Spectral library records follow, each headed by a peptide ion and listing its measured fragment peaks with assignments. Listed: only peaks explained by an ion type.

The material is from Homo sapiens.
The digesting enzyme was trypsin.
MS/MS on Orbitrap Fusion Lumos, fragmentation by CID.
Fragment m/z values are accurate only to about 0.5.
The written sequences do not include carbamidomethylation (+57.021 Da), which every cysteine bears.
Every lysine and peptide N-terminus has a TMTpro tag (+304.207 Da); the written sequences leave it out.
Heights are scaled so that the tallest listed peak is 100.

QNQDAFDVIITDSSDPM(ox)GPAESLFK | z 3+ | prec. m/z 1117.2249
451.4 (36.6) [y1] 562.3 (19.5) [b7(2+)] 598.3 (27.7) [y2] 612.0 (23.4) [b8(2+)] 668.6 (31.1) [b9(2+)]
698.8 (100.0) [y10(2+)] 711.5 (13.3) [y3] 756.5 (23.2) [y11(2+)] 798.4 (32.3) [y4] 799.6 (17.1) [y4 iso1]
927.5 (13.2) [y5] 1008.3 (16.1) [y16(2+) or b6] 1064.6 (15.0) [y17(2+)] 1090.5 (12.5) [b17-H2O(2+)] 1152.7 (15.4) [y8]
1222.6 (26.8) [b8] 1223.7 (15.9) [b8 iso1] 1245.1 (28.4) [y20(2+)] 1335.7 (33.0) [b9] 1336.8 (22.2) [b9 iso1]
1396.8 (31.0) [y10] 1397.8 (18.2) [y10 iso1] 1448.8 (34.7) [b10] 1449.9 (19.6) [b10 iso1] 1511.7 (15.7) [y11]
1953.8 (53.4) [b15] 1955.0 (49.9) [b15 iso1]
Match probability: 99%

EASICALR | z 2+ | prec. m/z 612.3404
434.4 (37.7) [b1] 505.4 (9.4) [b2] 592.3 (12.9) [b3] 603.4 (100.0) [precursor-H2O(2+)] 705.4 (17.7) [b4]
719.3 (10.5) [y6] 790.4 (46.7) [y7] 865.4 (12.1) [b5] 936.5 (31.9) [b6] 1049.5 (26.8) [b7]
Match probability: 99%

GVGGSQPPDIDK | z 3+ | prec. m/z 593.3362
444.4 (2.4) [b7(2+)] 451.4 (4.5) [y1] 461.3 (1.1) [b2] 495.0 (100.0) [y6(2+)] 559.0 (2.6) [y7(2+)]
566.4 (17.1) [y2] 575.3 (3.2) [b4] 587.3 (2.7) [precursor-H2O(3+)] 606.9 (17.9) [b10(2+)] 664.4 (2.7) [b11(2+)]
790.4 (44.4) [b6] 791.6 (5.3) [b6 iso1] 891.5 (2.5) [y5] 988.6 (3.0) [y6]
Match probability: 99%

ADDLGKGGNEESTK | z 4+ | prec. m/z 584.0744
376.3 (39.5) [b1] 451.4 (99.3) [y1] 605.0 (30.0) [b6(2+)] 622.4 (100.0) [y3-NH3] 639.4 (64.1) [y3]
661.9 (23.2) [b8(2+)] 719.3 (57.5) [b4]
Match probability: 99%